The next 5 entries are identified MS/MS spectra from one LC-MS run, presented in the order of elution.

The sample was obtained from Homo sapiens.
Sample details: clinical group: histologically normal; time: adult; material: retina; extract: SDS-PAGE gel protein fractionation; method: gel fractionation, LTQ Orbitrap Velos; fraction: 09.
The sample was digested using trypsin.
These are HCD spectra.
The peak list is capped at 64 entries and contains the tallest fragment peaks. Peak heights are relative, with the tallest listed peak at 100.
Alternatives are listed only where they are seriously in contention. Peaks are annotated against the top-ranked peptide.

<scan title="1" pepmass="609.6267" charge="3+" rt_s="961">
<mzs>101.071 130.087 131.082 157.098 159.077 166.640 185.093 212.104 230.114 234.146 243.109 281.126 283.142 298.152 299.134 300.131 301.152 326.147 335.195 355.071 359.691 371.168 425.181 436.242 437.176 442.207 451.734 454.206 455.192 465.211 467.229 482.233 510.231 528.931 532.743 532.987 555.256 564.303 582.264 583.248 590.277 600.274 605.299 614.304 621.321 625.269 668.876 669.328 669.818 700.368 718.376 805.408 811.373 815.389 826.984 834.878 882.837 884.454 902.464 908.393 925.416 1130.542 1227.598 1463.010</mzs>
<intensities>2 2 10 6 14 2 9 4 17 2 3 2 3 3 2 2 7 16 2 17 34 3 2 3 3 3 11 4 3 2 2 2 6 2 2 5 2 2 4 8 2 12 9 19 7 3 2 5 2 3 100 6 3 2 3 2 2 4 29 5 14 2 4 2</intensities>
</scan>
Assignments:
101.071 imm Q
130.087 y1-NH3+
131.082 a2+
157.098 internal PS-CO
159.077 b2+
185.093 internal PS
212.104 b3-H2O+
230.114 b3+
234.146 y2+
243.109 internal NQ
281.126 internal NPS-H2O
283.142 b4-H2O+
299.134 internal NPS
300.131 internal GNQ
301.152 b4+
326.147 internal PGGN
335.195 y3+
359.691 y8++
371.168 internal AGNQ
436.242 y4+
451.734 y10++
454.206 b6-H2O+
455.192 b6-NH3+
467.229 internal PSPGGA
510.231 internal PGGNPS
564.303 y6+
582.264 b7-H2O+
583.248 b7-NH3+
600.274 b7+
605.299 y14-H2O++
614.304 y14++
621.321 y7+
669.328 y15-H2O++
669.818 y15-NH3++
700.368 y8-H2O+
718.376 y8+
805.408 y9+
811.373 b10+
884.454 y10-H2O+
902.464 y10+
908.393 b11-NH3+
925.416 b11+
1130.542 y13+
1227.598 y14+
Possible peptides:
1) SAAAGNQPGGNPSPGGATTSK: very high
Modifications: none
Bonds covered: 14 of 20

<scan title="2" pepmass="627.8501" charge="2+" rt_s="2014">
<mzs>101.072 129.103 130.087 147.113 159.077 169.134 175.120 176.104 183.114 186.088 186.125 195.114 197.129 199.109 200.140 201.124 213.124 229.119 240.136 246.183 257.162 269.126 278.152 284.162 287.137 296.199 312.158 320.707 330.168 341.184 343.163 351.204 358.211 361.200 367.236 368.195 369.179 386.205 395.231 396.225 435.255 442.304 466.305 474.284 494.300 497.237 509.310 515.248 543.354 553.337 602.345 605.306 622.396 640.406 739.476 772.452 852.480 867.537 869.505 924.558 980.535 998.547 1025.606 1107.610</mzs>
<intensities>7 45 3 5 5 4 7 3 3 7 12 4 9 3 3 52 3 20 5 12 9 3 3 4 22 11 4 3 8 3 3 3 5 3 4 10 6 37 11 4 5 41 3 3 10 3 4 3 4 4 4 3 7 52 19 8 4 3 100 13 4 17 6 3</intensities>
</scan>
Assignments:
101.072 imm Q
129.103 y1-H2O+
130.087 y1-NH3+
147.113 y1+
201.124 a2+
229.119 b2+
246.183 y2+
269.126 internal TGQ-H2O
287.137 internal TGQ
296.199 internal PVV
312.158 b3-H2O+
320.707 y6++
330.168 b3+
369.179 b4-H2O+
386.205 internal TGQV
395.231 internal VPTP
442.304 y4+
494.300 internal PTPVV
497.237 b5-H2O+
515.248 b5+
543.354 y5+
622.396 y6-H2O+
640.406 y6+
739.476 y7+
867.537 y8+
924.558 y9+
1025.606 y10+
1107.610 b11+
Possible peptides:
1) DLTGQVPTPVVK via the M+1 peak: high
Modifications: none
Bonds covered: 9 of 11

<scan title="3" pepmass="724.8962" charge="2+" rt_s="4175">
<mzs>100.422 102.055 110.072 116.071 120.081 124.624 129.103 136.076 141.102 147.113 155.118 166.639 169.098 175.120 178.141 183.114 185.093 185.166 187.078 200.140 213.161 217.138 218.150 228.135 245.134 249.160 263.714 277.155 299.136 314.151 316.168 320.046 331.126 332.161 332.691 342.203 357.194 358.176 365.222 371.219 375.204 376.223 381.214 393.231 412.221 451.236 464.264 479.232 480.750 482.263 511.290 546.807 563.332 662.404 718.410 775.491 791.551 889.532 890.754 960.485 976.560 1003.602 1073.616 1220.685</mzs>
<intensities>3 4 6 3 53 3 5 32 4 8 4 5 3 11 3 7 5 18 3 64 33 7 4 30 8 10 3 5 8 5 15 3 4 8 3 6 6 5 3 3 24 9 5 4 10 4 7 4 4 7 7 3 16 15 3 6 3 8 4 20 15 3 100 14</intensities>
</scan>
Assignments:
120.081 imm F
175.120 y1+
185.093 internal PS
185.166 internal LV-CO
200.140 a2+
213.161 internal LV
228.135 b2+
299.136 internal PSN
314.151 internal FPS-H2O
332.161 internal FPS
357.194 b3-H2O+
358.176 b3-NH3+
375.204 b3+
412.221 internal PSNL
464.264 y4+
511.290 internal PSNLV
563.332 y5+
662.404 y6+
775.491 y7+
889.532 y8+
976.560 y9+
1073.616 y10+
1220.685 y11+
Possible peptides:
1) NLFPSNLVVAAFR via the M+1 peak: high
Modifications: none
Bonds covered: 9 of 12

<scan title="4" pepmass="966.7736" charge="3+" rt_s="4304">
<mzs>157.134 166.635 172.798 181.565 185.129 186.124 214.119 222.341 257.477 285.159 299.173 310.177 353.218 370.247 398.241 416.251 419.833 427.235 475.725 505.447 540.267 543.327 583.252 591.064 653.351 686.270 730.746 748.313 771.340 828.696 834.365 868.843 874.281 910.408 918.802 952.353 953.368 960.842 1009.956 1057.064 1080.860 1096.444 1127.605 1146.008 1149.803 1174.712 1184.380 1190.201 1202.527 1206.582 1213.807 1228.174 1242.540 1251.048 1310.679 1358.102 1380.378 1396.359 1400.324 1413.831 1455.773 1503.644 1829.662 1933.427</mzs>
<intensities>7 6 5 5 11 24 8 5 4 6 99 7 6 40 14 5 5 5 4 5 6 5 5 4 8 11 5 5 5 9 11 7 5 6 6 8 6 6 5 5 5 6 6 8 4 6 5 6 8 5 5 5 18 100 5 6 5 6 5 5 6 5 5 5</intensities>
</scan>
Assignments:
157.134 a2+
185.129 b2+
186.124 internal NV-CO
214.119 internal NV
285.159 internal ANV
299.173 b3+
310.177 y2+
370.247 a4+
398.241 b4+
540.267 y4+
653.351 y5+
686.270 internal PNTEED
1127.605 y9+
1202.527 y19++
1242.540 y20-NH3++
1251.048 y20++
Possible peptides:
1) IANVPNTEEDEHFC[Carbamidomethyl]DFVDILTEYK: high
Modifications: carbamidomethylation on C14
Bonds covered: 8 of 23

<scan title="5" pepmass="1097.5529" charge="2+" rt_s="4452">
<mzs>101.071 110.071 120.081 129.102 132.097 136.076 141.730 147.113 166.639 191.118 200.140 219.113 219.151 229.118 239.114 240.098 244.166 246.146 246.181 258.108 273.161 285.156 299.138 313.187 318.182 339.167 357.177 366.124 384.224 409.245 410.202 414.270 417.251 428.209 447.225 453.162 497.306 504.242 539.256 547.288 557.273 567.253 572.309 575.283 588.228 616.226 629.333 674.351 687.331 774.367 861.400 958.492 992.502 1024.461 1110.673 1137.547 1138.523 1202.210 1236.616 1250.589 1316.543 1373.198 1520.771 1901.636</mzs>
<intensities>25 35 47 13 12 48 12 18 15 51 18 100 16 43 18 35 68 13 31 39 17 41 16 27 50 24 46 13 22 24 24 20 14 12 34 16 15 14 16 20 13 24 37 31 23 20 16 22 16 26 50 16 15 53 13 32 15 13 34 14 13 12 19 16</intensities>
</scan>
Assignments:
101.071 imm Q
120.081 imm F
129.102 y1-H2O+
136.076 imm Y
147.113 y1+
191.118 a2+
219.113 b2+
229.118 internal VE
240.098 internal EQ-H2O
246.181 y2+
258.108 internal EQ
285.156 internal VAN
313.187 internal NVV
318.182 b3+
339.167 internal VEQ-H2O
357.177 internal VEQ
384.224 internal VANV
409.245 y3+
447.225 b4+
453.162 internal YSSD
504.242 internal FVEQ
547.288 a5+
557.273 b5-H2O+
572.309 y4+
575.283 b5+
674.351 b6+
687.331 y5+
774.367 y6+
861.400 y7+
958.492 b9+
1024.461 y8+
1137.547 y9+
1236.616 y10+
1520.771 y13+
Possible peptides:
1) AFVEQVANVVLYSSDYYVK: very high
Modifications: none
Bonds covered: 15 of 18